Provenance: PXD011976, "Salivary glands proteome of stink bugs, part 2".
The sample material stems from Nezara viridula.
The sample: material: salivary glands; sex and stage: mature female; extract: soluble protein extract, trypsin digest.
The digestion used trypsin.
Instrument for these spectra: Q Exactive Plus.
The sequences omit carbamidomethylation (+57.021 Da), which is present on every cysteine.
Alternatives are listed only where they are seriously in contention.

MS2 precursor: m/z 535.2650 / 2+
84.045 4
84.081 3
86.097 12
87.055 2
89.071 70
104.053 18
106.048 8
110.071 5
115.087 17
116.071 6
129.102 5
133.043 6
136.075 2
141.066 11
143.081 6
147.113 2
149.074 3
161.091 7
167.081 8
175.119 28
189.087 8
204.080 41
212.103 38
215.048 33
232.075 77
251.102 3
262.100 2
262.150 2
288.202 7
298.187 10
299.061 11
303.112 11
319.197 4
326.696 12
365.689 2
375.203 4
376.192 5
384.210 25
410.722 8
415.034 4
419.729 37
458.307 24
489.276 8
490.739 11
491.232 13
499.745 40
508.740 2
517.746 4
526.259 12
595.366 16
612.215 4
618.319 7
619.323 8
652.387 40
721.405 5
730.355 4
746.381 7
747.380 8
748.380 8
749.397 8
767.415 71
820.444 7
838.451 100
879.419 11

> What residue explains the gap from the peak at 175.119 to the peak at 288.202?
The gap amounts to 113.083; the matching residue is leucine or isoleucine (L/I) at residue mass 113.084.

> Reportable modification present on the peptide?
Yes, specifically deamidation on N4.

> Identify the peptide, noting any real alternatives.
1. ACAN[Deamidated]GHGLIR: very high, 99%

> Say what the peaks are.
imm(L/I) at 86.097, imm(H) at 110.071, imm(C(cam)) at 133.043, y1 at 175.119, a2 at 204.080, b2 at 232.075, y2 at 288.202, y5²⁺ at 298.187, b3 at 303.112, y6²⁺ at 326.696, y7²⁺ at 384.210, y8²⁺ at 419.729, y4 at 458.307, y9-NH3²⁺ at 491.232, y9²⁺ at 499.745, precursor-H2O²⁺ at 526.259, y5 at 595.366, b6 at 612.215, y6 at 652.387, y7 at 767.415, y8 at 838.451

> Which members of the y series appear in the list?
y1, y2, y4, y5, y6, y7, y8 and y9.

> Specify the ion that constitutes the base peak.
At m/z 838.451 the ion is y8, which denotes the last 8 residues (ANGHGLIR), charge 1+.

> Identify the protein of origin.
Small ribosomal subunit protein uS14 (NEZAVI_LOCUS7511, A0A9P0H981), residues 23 to 32; the same sequence is also encoded elsewhere (other genes: 1).